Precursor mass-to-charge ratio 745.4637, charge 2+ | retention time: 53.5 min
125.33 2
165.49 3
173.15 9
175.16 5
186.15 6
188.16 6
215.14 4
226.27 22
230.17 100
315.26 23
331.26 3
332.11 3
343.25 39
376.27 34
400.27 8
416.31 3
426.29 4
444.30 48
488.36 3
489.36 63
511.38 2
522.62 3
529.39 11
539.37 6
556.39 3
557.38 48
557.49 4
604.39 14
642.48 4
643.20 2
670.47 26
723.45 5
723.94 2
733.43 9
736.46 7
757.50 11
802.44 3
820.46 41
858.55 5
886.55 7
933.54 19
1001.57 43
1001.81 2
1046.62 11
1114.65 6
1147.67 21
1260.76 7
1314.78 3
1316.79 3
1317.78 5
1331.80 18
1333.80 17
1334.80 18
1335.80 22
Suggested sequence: (tmt)-LTLISEDIK(tmt), probability 0.99
Mods: a TMT 6/10/11-plex tag on the N-terminus and a TMT 6/10/11-plex tag on K9 | Elemental formula: C62[13C]8H122N12[15N]2O20 | Theoretical neutral mass: 1488.9169 Da | Precursor mass error: -2.7 ppm | Cleavages seen: 8 of 8 | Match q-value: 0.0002 | Source protein: Tyrosine-protein phosphatase non-receptor type 1 (PTPN1, P18031) | Location: 142-150 | Measured neutral mass: 1488.913 Da
Labelled peaks:
125.33 2 n/a
165.49 3 n/a
173.15 9 n/a
175.16 5 n/a
186.15 6 n/a
188.16 6 n/a
215.14 4 internal TL
226.27 22 n/a
230.17 100 cleaved tag
315.26 23 a1
331.26 3 n/a
332.11 3 internal SED
343.25 39 b1
376.27 34 y1
400.27 8 n/a
416.31 3 a2
426.29 4 b2-H2O
444.30 48 b2
488.36 3 n/a
489.36 63 y2
511.38 2 n/a
522.62 3 n/a
529.39 11 a3
539.37 6 b3-H2O
556.39 3 n/a
557.38 48 b3
557.49 4 n/a
604.39 14 y3
642.48 4 a4
643.20 2 n/a
670.47 26 b4
723.45 5 n/a
723.94 2 n/a
733.43 9 y4
736.46 7 precursor-H2O++
757.50 11 b5
802.44 3 y5-H2O
820.46 41 y5
858.55 5 a6
886.55 7 b6
933.54 19 y6
1001.57 43 b7
1001.81 2 n/a
1046.62 11 y7
1114.65 6 b8
1147.67 21 y8
1260.76 7 n/a
1314.78 3 n/a
1316.79 3 n/a
1317.78 5 n/a
1331.80 18 n/a
1333.80 17 n/a
1334.80 18 n/a
1335.80 22 n/a

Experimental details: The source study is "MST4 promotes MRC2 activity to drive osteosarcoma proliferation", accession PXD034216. Species: Homo sapiens. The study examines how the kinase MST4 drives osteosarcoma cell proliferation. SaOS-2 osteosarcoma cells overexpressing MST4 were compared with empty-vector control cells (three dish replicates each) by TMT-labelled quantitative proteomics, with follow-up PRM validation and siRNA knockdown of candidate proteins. Recorded for this sample: strain: SaOS-2; material: osteosarcoma cells; tmt mix: MST4 overexpression and empty vector control, three replicates each. Protease used: trypsin. The spectra come from Orbitrap Fusion, and fragmentation was by HCD.